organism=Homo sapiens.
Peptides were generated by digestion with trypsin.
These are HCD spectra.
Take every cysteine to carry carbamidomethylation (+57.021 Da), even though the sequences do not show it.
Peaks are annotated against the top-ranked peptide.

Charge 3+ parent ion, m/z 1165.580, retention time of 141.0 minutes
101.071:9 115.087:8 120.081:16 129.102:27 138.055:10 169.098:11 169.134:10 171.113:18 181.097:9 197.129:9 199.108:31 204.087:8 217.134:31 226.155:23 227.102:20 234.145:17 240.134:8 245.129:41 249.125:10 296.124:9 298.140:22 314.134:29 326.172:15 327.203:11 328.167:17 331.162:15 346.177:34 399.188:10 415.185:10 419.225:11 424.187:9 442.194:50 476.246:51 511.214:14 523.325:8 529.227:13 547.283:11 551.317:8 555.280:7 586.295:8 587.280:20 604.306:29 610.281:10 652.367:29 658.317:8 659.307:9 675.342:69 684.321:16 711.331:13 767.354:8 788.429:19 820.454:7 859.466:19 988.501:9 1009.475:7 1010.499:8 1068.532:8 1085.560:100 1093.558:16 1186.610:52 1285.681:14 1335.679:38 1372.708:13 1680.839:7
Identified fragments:
- 234.145: y2
- 419.225: y4
- 476.246: y5
- 604.306: y6
- 675.342: y7
- 788.429: y8
- 859.466: y9
- 988.501: y10
- 1085.560: y11
- 1186.610: y12
- 1285.681: y13
- 1372.708: y14
- 199.108: b2
- 327.203: b3
- 523.325: b5
- 652.367: b6
- 820.454: b8
- 1093.558: b11
- 547.283: b11 2+
- 1335.679: b13
- 1680.839: b16
- 129.102: y1-H2O
- 586.295: y6-H2O
- 587.280: y6-NH3
- 658.317: y7-NH3
- 1068.532: y11-NH3
- 181.097: b2-H2O
- 171.113: a2
- 169.098: PA internal
- 169.134: PV-CO internal
- 197.129: PV internal
- 217.134: PF-CO internal
- 226.155: PK internal
- 227.102: EP internal
- 240.134: PAA internal
- 245.129: PF internal
- 249.125: FT internal
- 296.124: PTD-H2O internal
- 298.140: EPA internal
- 314.134: PTD internal
- 326.172: PVE internal
- 328.167: PFT-H2O internal
- 346.177: PFT internal
- 399.188: TPEA internal
- 415.185: TPTD internal
- 442.194: PTDQ internal
- 529.227: PTDQS internal
- 551.317: PKPVE internal
- 555.280: PAASDL internal
- 659.307: PFTPTD internal
- 101.071: imm Q
- 120.081: imm F
Proposed peptides:
1) TPKPVEPAASDLEPFTPTDQSVTPEAIAQGGQSK via the M+1 peak (confidence 65%)
2) TPKPVEPAASDLEPFTPTDQ(+0.98)SVTPEAIAQGGQSK (confidence 25%)